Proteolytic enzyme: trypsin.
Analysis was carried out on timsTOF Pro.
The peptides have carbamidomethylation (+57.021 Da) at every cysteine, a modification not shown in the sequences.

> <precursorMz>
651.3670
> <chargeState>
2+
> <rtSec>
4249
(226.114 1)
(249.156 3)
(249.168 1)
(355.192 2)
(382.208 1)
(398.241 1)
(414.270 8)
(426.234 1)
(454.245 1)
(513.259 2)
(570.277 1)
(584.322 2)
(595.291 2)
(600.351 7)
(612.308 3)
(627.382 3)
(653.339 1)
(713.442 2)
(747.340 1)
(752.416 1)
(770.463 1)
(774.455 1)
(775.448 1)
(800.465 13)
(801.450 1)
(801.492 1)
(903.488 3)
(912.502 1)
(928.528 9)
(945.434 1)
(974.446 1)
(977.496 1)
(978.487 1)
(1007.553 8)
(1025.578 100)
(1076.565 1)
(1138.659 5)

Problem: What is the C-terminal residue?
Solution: It is lysine (K).

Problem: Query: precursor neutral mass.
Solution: Taking the proton mass 1.00728 off the m/z and then multiplying by 2 gives 1300.719 Da.

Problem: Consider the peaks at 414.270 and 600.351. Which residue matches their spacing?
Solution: A difference of 186.081 is observed; it matches tryptophan (W), residue mass 186.079.

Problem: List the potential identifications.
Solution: YIPQSLWPAVK
Confidence: near certain, 99%

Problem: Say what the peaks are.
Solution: 414.270 [y4+], 600.351 [y5+], 713.442 [y6+], 800.465 [y7+], 928.528 [y8+], 1025.578 [y9+], 1138.659 [y10+], 1007.553 [y9-H2O+], 249.156 [a2+], 426.234 [int. IPQS], 454.245 [int. WPAV]

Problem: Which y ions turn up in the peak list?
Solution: y4, y5, y6, y7, y8, y9 and y10.

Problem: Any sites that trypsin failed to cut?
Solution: There are none.